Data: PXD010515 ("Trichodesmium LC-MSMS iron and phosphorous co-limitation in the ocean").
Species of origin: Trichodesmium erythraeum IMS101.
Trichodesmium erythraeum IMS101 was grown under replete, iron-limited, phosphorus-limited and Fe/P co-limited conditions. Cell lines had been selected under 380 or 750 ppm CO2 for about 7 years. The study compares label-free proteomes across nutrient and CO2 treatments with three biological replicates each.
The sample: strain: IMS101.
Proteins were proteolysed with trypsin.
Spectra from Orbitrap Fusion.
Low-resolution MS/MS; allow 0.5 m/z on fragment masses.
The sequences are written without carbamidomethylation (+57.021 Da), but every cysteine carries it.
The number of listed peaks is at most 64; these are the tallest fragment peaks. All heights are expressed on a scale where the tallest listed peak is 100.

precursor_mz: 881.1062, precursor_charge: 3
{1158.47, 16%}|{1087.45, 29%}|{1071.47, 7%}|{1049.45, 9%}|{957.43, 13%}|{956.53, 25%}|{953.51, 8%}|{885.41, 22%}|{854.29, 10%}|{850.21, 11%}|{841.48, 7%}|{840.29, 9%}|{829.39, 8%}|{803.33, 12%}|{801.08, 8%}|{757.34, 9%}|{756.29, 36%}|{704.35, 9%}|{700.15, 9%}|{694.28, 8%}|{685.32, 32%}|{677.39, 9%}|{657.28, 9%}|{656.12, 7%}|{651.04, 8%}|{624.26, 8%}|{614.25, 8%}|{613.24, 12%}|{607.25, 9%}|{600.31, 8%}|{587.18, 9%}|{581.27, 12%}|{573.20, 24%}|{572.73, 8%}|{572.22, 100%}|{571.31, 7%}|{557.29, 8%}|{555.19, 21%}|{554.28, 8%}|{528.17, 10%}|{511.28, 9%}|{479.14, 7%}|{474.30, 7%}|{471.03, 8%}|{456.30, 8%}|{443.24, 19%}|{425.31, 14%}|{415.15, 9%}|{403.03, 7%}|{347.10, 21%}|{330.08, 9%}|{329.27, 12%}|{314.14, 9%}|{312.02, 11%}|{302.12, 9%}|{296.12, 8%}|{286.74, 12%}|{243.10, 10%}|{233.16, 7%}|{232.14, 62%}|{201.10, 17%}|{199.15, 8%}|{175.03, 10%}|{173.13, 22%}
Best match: SILEIGMFTGYSALAMAEALPQN[Deamidated]GR (98%)
Mods: deamidation on N23
Chemical formula: C116H185N29O37S2
Mass error: +1.5 ppm
Intensity explained: 57%
Bond coverage: 15 of 24
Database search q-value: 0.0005
Source protein: Caffeoyl-CoA O-methyltransferase (Tery_2976, Q110E0)
Neutral mass: 2640.297 Da
Peaks accounted for: a2 at 173.13, y1 at 175.03, b2 at 201.10, y2 at 232.14, y5^2 at 286.74, b3-18 at 296.12, b3 at 314.14, y3 at 347.10, b4 at 443.24, y5-18 at 554.28, y5-17 at 555.19, y5 at 572.22, b6 at 613.24, y6 at 685.32, y7 at 756.29, y7 13C at 757.34, y8 at 885.41, y9 at 956.53, y9 13C at 957.43, b10 at 1049.45, y10 at 1087.45, y11 at 1158.47